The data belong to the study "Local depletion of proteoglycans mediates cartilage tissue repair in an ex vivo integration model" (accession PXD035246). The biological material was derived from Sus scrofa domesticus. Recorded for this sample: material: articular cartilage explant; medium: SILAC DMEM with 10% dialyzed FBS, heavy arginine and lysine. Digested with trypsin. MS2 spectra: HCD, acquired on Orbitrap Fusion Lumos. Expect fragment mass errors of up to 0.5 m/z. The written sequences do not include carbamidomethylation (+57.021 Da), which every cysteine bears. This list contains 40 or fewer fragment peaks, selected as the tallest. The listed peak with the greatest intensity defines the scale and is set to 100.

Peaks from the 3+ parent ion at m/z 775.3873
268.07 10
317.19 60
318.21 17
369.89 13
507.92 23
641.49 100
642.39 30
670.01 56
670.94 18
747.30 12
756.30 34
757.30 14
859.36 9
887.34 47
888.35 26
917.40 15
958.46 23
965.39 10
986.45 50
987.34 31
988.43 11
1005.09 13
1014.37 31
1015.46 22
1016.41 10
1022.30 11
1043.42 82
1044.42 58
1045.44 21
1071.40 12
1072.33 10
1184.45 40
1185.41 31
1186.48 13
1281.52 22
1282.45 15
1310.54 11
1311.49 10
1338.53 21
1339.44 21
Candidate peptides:
#1 REALGATGMVGPP[Oxidation]GPP[Oxidation]GPP[Oxidation]GYP[Oxidation]GK [35%]
Neutral mass: 2323.140 Da
Fragment ions: 268.07 [b2-H2O] | 317.19 [y3] | 507.92 [y10^2+] | 641.49 [y13^2+] | 670.01 [y14^2+] | 747.30 [y7] | 756.30 [b8] | 757.30 [b8 iso1] | 859.36 [a9] | 887.34 [b9] | 888.35 [b9 iso1] | 917.40 [y9] | 958.46 [a10] | 986.45 [b10] | 987.34 [b10 iso1] | 1014.37 [y10] | 1043.42 [b11] | 1044.42 [b11 iso1] | 1071.40 [y11] | 1072.33 [y11 iso1] | 1184.45 [y12] | 1185.41 [y12 iso1] | 1281.52 [y13] | 1282.45 [y13 iso1] | 1310.54 [b14] | 1311.49 [b14 iso1] | 1338.53 [y14] | 1339.44 [y14 iso1]